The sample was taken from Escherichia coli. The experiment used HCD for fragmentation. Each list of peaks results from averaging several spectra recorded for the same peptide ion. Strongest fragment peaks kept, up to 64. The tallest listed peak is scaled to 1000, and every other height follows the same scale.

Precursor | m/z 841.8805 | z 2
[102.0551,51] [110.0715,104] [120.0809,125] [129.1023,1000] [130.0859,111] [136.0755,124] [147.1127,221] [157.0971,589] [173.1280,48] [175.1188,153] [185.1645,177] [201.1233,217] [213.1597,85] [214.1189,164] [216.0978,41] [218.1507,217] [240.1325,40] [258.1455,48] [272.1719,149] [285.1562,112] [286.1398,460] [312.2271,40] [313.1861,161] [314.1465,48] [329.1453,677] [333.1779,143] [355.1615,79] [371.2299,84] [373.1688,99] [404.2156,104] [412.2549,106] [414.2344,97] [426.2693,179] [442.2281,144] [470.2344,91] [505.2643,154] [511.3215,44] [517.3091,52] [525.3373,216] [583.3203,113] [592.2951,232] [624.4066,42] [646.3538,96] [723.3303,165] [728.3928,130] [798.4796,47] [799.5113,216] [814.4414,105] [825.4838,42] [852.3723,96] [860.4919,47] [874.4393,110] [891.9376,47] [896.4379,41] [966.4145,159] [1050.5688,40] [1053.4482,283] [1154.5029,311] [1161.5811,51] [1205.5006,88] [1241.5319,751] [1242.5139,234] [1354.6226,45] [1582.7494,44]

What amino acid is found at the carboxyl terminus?
It is lysine (K).

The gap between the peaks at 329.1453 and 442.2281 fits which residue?
Gap: 113.0828 | Match: leucine or isoleucine (L/I) | Residue mass: 113.0841

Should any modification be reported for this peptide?
Yep: carbamylation on the N-terminus.

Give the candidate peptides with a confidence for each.
[Carbamyl]-IGDISTSNEMSTADAK
Chance of being right: 0.99

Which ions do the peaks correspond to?
imm. E 102.0551, a1 129.1023, y1-NH3 130.0859, y1 147.1127, b1 157.0971, y2-NH3 201.1233, b2 214.1189, y2 218.1507, internal GDI 286.1398, b3 329.1453, y3 333.1779, internal GDIS 373.1688, y4 404.2156, a4 414.2344, b4 442.2281, y5 505.2643, y6 592.2951, y7 723.3303, y8 852.3723, y9 966.4145, y10 1053.4482, y11 1154.5029, y12 1241.5319, y13 1354.6226

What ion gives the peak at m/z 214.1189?
At m/z 214.1189: b2, corresponding to the first 2 residues (IG), charge 1+.

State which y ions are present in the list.
y1, y2, y3, y4, y5, y6, y7, y8, y9, y10, y11, y12 and y13.

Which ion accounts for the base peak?
m/z 129.1023: a1, the first residue (I), charge 1+, minus CO.

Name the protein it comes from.
Uncharacterized protein YahO (yahO, P75694), residues 40 to 55.